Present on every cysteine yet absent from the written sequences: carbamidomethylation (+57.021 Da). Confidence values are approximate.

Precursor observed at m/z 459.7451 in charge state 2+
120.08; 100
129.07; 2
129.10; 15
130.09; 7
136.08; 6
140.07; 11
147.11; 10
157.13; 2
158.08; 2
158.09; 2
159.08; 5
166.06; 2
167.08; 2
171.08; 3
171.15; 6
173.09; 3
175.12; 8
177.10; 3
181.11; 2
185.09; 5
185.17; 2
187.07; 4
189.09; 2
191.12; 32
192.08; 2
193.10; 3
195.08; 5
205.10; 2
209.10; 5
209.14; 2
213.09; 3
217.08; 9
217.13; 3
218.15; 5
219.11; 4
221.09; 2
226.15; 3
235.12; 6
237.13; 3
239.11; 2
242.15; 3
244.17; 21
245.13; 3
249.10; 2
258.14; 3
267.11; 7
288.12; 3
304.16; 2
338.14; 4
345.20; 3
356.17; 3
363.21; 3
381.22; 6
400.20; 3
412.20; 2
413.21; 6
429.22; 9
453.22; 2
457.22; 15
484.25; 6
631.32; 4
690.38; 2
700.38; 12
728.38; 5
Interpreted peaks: 147.11: y1 | 244.17: y2 | 381.22: y3 | 700.38: y6 | 219.11: b2 | 129.10: y1-H2O | 130.09: y1-NH3 | 226.15: y2-H2O | 363.21: y3-H2O | 191.12: a2 | 177.10: int(FG-CO) | 193.10: int(GY-CO) | 205.10: int(FG) | 209.14: int(VH-CO) | 221.09: int(GY) | 235.12: int(HP) | 237.13: int(VH) | 400.20: int(YVH) | 457.22: int(GYVH) | 120.08: Imm-F | 136.08: Imm-Y
Putative peptide: AFGYVHPK - 0.98
PTMs: none
Chemical formula: C45H63N11O10
Calculated mass: 917.4759 Da
Error: -0.3 ppm
Intensity explained: 61%
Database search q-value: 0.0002
Protein match: Amino acid permease (PMI0843, B4ETB2)
Residues whose order the peaks leave open: A1-F2, G3-V5

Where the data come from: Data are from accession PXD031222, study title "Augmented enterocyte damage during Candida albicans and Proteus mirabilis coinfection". Organisms in this study: Candida albicans and Proteus mirabilis HI4320. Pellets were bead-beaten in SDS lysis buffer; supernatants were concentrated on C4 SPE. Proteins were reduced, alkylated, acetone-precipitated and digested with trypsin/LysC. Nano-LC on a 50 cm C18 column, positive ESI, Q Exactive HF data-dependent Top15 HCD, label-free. Conditions of this sample: strain: HI4320; medium: KBM cell culture medium; treatment: none (unconditioned medium); time: 5 h. The digesting enzyme was trypsin. Instrument | Q Exactive HF.